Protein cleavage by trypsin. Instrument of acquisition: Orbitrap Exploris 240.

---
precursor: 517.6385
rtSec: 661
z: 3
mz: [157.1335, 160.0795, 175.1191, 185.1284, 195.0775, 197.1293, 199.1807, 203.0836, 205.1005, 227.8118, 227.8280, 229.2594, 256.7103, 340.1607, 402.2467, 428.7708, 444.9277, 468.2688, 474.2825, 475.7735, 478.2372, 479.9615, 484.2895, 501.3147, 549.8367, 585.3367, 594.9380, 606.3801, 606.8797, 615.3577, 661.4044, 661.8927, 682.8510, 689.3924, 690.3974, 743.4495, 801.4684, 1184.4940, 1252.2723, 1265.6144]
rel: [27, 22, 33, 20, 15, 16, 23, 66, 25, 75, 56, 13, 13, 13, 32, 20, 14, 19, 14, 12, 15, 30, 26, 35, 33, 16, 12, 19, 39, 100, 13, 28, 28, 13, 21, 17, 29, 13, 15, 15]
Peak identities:
* 175.1191 = y_1
* 195.0775 = b_2-NH3
* 340.1607 = b_3
* 402.2467 = y_3
* 428.7708 = y_7 2+
* 484.2895 = y_4-NH3
* 501.3147 = y_4
* 549.8367 = y_9 2+
* 606.3801 = y_10 2+
* 615.3577 = y_5
* 661.4044 = y_11-H2O 2+
* 661.8927 = y_11-NH3 2+
* 743.4495 = y_6
Possible sequences:
1. NPQLIELKNVLNR [firm, 99%]
Modifications: none | Chemical formula: C68H119N21O20 | Calculated monoisotopic mass: 1549.8940 Da | Cleavages seen: 8 of 12 | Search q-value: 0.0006 | Observed mass: 1549.894 Da